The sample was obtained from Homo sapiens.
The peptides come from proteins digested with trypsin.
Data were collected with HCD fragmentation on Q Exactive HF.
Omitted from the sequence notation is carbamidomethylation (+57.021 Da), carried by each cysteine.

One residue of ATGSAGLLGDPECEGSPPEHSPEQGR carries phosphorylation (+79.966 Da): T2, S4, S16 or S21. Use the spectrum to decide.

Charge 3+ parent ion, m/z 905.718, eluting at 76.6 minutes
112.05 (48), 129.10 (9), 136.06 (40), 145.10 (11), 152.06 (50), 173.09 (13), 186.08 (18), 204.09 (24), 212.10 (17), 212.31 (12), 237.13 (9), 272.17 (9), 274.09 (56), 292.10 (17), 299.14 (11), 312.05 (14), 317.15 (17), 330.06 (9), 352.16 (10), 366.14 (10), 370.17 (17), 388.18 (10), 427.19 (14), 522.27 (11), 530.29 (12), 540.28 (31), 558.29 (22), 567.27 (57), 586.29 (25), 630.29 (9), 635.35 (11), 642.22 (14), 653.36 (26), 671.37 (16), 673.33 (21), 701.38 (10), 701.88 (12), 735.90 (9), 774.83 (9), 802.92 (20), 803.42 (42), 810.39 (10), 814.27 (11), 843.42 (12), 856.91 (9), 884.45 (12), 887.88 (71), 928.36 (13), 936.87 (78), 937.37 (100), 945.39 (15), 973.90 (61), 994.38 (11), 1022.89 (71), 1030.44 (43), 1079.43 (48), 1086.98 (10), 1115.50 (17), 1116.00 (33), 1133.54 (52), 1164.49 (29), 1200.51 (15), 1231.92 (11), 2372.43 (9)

There is a fit between y10^2 at 567.27, y6 at 673.33 and y10 at 1133.54 and S16, and none between y10^2 at 567.27, y6 at 673.33 and y10 at 1133.54 and S21. S16 accounts for y16^2 at 936.87, y18^2 at 1022.89 and y19^2 at 1079.43, which S4 cannot do. y16^2 at 936.87, y18^2 at 1022.89 and y19^2 at 1079.43 will fit S16 but will not fit T2. The position is S16, as in ATGSAGLLGDPECEGS(+79.97)PPEHSPEQGR.

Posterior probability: 99%
Fragment assignments:
145.10  a2
173.09  b2
212.10  b3-H2O
299.14  b4-H2O
317.15  b4
370.17  b5-H2O
388.18  b5
427.19  b6-H2O
530.29  a7
540.28  b7-H2O
558.29  b7
567.27  y10^2
586.29  y5
630.29  y12-H3PO4^2
653.36  b8-H2O
671.37  b8
673.33  y6
774.83  y14-H3PO4^2
810.39  y7
843.42  b10
887.88  y16-H3PO4^2
928.36  y16-NH3^2
936.87  y16^2
937.37  y16^2+i
945.39  y17-H3PO4^2
973.90  y18-H3PO4^2
994.38  y17^2
1022.89  y18^2
1030.44  y19-H3PO4^2
1079.43  y19^2
1086.98  y20-H3PO4^2
1115.50  y21-H3PO4^2
1116.00  y21-H3PO4^2+i
1133.54  y10
1164.49  y21^2